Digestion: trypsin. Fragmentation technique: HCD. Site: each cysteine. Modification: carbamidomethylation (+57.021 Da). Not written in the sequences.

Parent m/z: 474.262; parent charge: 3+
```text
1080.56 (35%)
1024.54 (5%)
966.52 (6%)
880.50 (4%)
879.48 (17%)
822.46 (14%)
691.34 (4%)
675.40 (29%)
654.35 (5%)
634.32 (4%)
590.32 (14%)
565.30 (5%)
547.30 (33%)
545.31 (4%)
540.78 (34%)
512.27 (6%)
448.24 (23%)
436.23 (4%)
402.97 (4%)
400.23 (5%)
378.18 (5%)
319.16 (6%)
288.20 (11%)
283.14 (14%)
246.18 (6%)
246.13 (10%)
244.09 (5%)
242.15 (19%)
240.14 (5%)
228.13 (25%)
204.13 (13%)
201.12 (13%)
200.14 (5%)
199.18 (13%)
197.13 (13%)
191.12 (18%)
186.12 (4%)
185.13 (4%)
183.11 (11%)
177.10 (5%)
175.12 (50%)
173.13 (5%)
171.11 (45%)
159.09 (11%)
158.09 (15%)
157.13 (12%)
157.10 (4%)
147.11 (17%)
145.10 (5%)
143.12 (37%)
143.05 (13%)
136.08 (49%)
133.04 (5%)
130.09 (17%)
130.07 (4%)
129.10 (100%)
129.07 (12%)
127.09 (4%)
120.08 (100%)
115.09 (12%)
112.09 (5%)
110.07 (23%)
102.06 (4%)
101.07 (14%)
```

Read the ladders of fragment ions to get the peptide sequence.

The uncharged mass of the precursor at m/z 474.262 (3+) is 1419.764 Da.

Take water plus a proton (19.018) as the start and read the y series from the C-terminus:
y1 175.12: +156.10 = R
y2 288.20: +113.08 = L/I
y3 448.24: +160.04 = C(+57.02)
y4 547.30: +99.06 = V
y5 675.40: +128.10 = K
y6 822.46: +147.06 = F
y7 879.48: +57.02 = G
y8 966.52: +87.04 = S
y ion 1080.56: +114.04 = perhaps N, or G + G
Last y -> MH+ (whole peptide): 340.21 = a stretch of undetermined residues

From the N-terminus, the b series, with one proton (1.007) as its origin:
b2 171.11: +170.10 = a gap, perhaps A + V, or G + L/I
b3 242.15: +71.04 = A

Across the two ladders, b 242.15 to the complement of y 1080.56: 99.07 = V

Combined: {170.10}AV{114.04}SGFKVCLR. These steps give only the mass of each gap. Each L may be isoleucine.

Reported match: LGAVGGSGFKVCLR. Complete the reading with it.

170.10 = LG (calculated 170.106)
114.04 = GG (calculated 114.043)
Total: 1419.766 Da calculated, 1419.764 Da from the precursor.

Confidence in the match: very high, 99%
Assigned peaks:
101.07 → int GA-CO
112.09 → imm R-NH3
120.08 → imm F
129.07 → int GA
129.10 → int VG-CO
133.04 → imm C(cam)
143.12 → a2
157.10 → int VG
158.09 → y1-NH3
171.11 → b2
175.12 → y1
228.13 → int GAV
242.15 → b3
288.20 → y2
448.24 → y3
512.27 → y9²⁺
540.78 → y10²⁺
547.30 → y4
590.32 → y11²⁺
654.35 → y13²⁺
675.40 → y5
822.46 → y6
879.48 → y7
966.52 → y8
1080.56 → y10